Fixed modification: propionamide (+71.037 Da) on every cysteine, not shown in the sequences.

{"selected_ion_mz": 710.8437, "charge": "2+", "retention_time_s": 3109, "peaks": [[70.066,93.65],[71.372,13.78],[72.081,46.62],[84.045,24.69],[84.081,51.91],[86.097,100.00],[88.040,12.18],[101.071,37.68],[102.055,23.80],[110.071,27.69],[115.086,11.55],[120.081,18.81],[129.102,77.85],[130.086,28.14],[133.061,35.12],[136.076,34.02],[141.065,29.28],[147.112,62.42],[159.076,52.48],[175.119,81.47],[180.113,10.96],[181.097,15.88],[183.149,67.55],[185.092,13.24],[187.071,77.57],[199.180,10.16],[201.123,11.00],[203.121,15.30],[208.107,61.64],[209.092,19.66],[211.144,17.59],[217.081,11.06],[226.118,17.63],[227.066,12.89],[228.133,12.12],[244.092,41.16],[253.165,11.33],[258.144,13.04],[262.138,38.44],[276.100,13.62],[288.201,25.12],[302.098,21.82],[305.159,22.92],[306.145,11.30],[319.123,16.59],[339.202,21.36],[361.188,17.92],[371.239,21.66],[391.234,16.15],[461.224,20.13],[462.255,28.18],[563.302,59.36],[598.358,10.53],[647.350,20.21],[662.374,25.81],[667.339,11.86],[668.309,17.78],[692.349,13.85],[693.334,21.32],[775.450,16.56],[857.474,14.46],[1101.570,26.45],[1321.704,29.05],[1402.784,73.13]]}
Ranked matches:
1) GEDQSELVTTVDK	0.99
Mods: none
Molecular formula: C58H97N15O26
Precursor error: -0.1 ppm
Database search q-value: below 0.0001
Protein: LEM domain-containing protein 2 (LEMD2, Q8NC56)
Protein positions: 340-352
Organism: Homo sapiens
Precursor neutral mass: 1419.673 Da
Stretches of unproven order: G1-E2, Q4-E6, T10-V11
What each peak is:
72.081 imm. V
84.045 imm. E-H2O
84.081 imm. K-NH3
86.097 imm. L/I
88.040 imm. D
101.071 imm. Q
102.055 imm. E
129.102 y1-H2O
130.086 y1-NH3
147.112 y1
159.076 a2
187.071 b2
262.138 y2
302.098 b3
462.255 y4
563.302 y5
662.374 y6
775.450 y7
1101.570 y10-H2O

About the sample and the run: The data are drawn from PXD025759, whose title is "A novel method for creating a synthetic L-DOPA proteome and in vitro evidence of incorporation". Sample organism: Homo sapiens. Experimental condition: strain: SH-SY5Y; material: cell lysate tryptic digest (pooled, untreated cells); treatment: none (unconverted control digest); dose: none. Digest: trypsin. MS used: Q Exactive.